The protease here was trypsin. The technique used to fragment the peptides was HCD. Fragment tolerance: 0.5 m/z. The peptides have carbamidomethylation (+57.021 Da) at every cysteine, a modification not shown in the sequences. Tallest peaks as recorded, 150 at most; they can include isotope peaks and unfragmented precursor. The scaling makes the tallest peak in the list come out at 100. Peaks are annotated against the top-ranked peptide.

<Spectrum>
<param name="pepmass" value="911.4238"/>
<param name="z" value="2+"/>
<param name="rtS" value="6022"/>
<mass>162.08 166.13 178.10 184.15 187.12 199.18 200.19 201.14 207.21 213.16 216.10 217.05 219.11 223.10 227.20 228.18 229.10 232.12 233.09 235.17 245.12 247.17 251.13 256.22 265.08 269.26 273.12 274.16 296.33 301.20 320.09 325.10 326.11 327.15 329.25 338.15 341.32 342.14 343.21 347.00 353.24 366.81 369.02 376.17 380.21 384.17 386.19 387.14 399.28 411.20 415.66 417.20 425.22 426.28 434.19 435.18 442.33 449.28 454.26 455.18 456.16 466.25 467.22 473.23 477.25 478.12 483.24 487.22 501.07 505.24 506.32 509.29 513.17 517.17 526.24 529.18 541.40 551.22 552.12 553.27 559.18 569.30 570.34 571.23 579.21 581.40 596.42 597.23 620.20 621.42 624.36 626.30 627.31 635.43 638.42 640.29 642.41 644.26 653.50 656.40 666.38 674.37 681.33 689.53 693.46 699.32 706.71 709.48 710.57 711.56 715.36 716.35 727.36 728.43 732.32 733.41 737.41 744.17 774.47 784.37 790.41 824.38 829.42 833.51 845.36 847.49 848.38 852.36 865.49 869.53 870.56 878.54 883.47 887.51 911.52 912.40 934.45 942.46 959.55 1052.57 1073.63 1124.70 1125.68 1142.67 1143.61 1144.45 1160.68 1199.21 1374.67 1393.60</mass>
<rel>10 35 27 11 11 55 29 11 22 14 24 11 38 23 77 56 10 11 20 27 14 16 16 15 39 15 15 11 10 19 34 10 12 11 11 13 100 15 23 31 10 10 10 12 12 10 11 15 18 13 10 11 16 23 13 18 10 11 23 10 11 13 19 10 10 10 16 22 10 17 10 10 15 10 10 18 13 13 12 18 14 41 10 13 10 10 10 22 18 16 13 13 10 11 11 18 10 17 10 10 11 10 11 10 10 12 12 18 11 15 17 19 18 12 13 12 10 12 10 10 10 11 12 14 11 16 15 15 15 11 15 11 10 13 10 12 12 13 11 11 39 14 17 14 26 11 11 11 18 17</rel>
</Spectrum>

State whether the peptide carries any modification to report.
Negative.

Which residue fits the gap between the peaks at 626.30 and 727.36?
The spacing comes out at 101.06. That corresponds to threonine (T), residue mass 101.05.

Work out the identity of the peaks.
166.13	y1 +F
265.08	y2 +V
227.20	b2 +LL
341.32	b3 +N
454.26	b4 +L
569.30	b5 +D
626.30	b6 +G
727.36	b7 +T
887.51	b8 +C
1073.63	b10 +AD
1160.68	b11 +S
247.17	y2-H2O
709.48	b7-H2O
1393.60	b13-NH3
199.18	a2
426.28	a4
541.40	a5
570.34	b5+i
710.57	b7-H2O+i

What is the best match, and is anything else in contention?
- LLNLDGTCADSYSFVF - 0.99

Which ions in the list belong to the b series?
b2, b3, b4, b5, b6, b7, b8, b10 and b11.

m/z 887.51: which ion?
The signal at m/z 887.51 is annotated b8: the first 8 residues (LLNLDGTC), charge 1+.

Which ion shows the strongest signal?
What appears at m/z 341.32 is b3, namely the first 3 residues (LLN), charge 1+.

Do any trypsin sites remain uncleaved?
No missed cleavages.